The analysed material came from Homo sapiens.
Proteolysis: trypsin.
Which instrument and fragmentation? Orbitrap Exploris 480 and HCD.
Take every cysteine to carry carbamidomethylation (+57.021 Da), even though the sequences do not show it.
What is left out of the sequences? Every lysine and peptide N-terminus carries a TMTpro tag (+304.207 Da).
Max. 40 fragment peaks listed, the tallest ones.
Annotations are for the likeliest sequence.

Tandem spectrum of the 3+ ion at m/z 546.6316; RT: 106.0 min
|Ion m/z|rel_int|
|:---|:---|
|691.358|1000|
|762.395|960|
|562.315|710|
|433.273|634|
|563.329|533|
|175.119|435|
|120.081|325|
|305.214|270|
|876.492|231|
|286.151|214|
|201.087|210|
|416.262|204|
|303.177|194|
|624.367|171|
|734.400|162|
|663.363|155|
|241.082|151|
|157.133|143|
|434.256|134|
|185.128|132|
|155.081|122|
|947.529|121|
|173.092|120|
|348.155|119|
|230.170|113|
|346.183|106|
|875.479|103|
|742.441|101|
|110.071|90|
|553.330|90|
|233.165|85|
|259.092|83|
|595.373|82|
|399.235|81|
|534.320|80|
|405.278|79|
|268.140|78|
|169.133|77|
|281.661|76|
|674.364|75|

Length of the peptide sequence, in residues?
11 amino acid residues.

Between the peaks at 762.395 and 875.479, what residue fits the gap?
Peak-to-peak difference 113.084; matches leucine or isoleucine (L/I), residue mass 113.084.

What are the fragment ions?
m/z 175.119: y(1)
m/z 303.177: y(2)
m/z 416.262: y(3)
m/z 563.329: y(4)
m/z 876.492: y(7)
m/z 947.529: y(8)
m/z 433.273: b(1)
m/z 562.315: b(2)
m/z 691.358: b(3)
m/z 762.395: b(4)
m/z 875.479: b(5)
m/z 286.151: y(2)-NH3
m/z 399.235: y(3)-NH3
m/z 674.364: y(5)-H2O
m/z 405.278: a(1)
m/z 534.320: a(2)
m/z 663.363: a(3)
m/z 734.400: a(4)
m/z 157.133: internal AL-CO
m/z 173.092: internal EA-CO
m/z 185.128: internal AL
m/z 201.087: internal EA
m/z 241.082: internal EE-H2O
m/z 259.092: internal EE
m/z 348.155: internal AEF
m/z 120.081: F immonium
m/z 305.214: whole tag

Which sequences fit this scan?
QEEALAEFLQR 99%